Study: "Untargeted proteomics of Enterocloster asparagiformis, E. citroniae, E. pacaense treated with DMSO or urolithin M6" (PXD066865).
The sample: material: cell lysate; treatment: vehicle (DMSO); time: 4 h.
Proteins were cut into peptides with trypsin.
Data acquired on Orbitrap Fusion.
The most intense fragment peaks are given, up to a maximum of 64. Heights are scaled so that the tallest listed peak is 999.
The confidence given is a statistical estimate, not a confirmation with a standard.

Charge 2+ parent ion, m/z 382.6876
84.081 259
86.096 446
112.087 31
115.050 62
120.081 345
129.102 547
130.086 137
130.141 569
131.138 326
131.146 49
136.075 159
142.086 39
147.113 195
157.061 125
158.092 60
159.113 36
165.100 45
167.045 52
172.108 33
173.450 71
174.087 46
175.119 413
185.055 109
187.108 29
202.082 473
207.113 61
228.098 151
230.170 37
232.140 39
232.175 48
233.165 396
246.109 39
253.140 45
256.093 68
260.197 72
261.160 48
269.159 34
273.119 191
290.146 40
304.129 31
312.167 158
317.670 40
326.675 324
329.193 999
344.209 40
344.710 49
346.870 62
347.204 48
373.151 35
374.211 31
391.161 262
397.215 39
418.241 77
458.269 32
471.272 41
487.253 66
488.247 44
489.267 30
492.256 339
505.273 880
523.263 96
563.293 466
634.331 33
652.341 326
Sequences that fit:
1) SNAYPGR (confidence 0.99)
Calculated mass: 763.3613 Da | Mass error: -0.9 ppm | Explained intensity: 34% | Residues whose order the peaks leave open: S1-N2
Marked peaks:
84.081 259 none
86.096 446 none
112.087 31 R-NH3 immonium
115.050 62 none
120.081 345 none
129.102 547 none
130.086 137 none
130.141 569 none
131.138 326 none
131.146 49 none
136.075 159 Y immonium
142.086 39 none
147.113 195 none
157.061 125 none
158.092 60 y1-NH3
159.113 36 none
165.100 45 none
167.045 52 none
172.108 33 none
173.450 71 none
174.087 46 a2
175.119 413 y1
185.055 109 b2-NH3
187.108 29 none
202.082 473 b2
207.113 61 none
228.098 151 none
230.170 37 none
232.140 39 y2
232.175 48 none
233.165 396 none
246.109 39 none
253.140 45 none
256.093 68 b3-NH3
260.197 72 none
261.160 48 none
269.159 34 none
273.119 191 b3
290.146 40 none
304.129 31 none
312.167 158 y3-NH3
317.670 40 none
326.675 324 none
329.193 999 y3
344.209 40 none
344.710 49 none
346.870 62 none
347.204 48 none
373.151 35 none
374.211 31 none
391.161 262 none
397.215 39 none
418.241 77 none
458.269 32 none
471.272 41 none
487.253 66 none
488.247 44 none
489.267 30 none
492.256 339 y4
505.273 880 none
523.263 96 none
563.293 466 y5
634.331 33 none
652.341 326 none